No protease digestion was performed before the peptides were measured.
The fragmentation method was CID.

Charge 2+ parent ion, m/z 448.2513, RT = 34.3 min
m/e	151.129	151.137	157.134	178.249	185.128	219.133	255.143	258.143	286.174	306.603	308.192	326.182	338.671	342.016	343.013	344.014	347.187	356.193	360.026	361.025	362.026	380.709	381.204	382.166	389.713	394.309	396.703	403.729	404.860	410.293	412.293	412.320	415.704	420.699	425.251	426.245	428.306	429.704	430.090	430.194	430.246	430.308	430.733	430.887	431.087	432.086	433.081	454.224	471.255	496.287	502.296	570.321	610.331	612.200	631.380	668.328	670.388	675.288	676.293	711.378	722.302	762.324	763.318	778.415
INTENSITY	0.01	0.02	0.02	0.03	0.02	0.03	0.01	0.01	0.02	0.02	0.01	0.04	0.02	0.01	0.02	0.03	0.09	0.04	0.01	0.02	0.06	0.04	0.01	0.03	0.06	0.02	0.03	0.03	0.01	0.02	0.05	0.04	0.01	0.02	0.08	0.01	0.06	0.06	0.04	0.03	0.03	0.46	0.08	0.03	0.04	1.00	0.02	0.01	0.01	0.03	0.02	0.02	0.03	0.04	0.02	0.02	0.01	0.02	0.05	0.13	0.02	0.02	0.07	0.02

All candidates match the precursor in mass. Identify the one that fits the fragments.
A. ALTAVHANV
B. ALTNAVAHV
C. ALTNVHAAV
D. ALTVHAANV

The answer is B, ALTNAVAHV. Matched ions (b and y): 7 for A, 13 for B, 8 for C and 7 for D.

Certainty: 0.99
Fragment ions: 157.134 -> a2; 185.128 -> b2; 255.143 -> y2; 286.174 -> b3; 326.182 -> y3; 347.187 -> y7-H2O++; 356.193 -> y7++; 380.709 -> b8-H2O++; 381.204 -> b8-NH3++; 389.713 -> b8++; 403.729 -> y8-H2O++; 425.251 -> y4; 454.224 -> b5-NH3; 471.255 -> b5; 496.287 -> y5; 570.321 -> b6; 610.331 -> y6; 711.378 -> y7; 778.415 -> b8